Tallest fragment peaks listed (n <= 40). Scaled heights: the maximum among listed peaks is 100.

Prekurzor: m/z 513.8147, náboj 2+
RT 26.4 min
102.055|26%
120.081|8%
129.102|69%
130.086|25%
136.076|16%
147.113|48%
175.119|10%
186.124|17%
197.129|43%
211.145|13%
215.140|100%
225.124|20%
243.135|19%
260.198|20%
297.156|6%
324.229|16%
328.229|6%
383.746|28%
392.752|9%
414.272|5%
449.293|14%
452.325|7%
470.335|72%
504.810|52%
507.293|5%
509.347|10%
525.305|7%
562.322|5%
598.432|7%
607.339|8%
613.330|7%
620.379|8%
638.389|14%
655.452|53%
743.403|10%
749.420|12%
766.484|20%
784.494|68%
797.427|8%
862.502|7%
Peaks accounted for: 215.140 = a2+; 470.335 = y4+; 129.102 = y1-H2O+; 784.494 = y7+; 655.452 = y6+; 504.810 = precursor-H2O++; 147.113 = y1+; 383.746 = y7-H2O++; 102.055 = a1+; 130.086 = y1-NH3+; 260.198 = y2+; 225.124 = b2-H2O+; 766.484 = y7-H2O+; 243.135 = b2+; 186.124 = int GK; 324.229 = int PLL; 449.293 = y8++; 211.145 = int PL; 749.420 = b7-H2O+; 392.752 = y7++; 452.325 = y4-H2O+; 598.432 = y5+; 862.502 = b8-H2O+; 328.229 = y6++
What it could be:
1) ELEGKPLLK (99%)
Mods: none
Molecular formula: C47H83N11O14
Mass error: +2.7 ppm
Cleavages seen: 7 of 8
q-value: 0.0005
Order taken from the database: P6-L7

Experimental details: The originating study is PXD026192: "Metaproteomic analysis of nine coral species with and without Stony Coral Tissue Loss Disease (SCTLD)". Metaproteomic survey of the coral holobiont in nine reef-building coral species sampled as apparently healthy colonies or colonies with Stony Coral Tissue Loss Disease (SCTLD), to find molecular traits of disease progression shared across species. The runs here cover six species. Experimental condition: organism: Pseudodiploria clivosa; material: coral nubbin (tissue with skeleton). Protein cleavage by trypsin. The measurements were made on Orbitrap Fusion Lumos.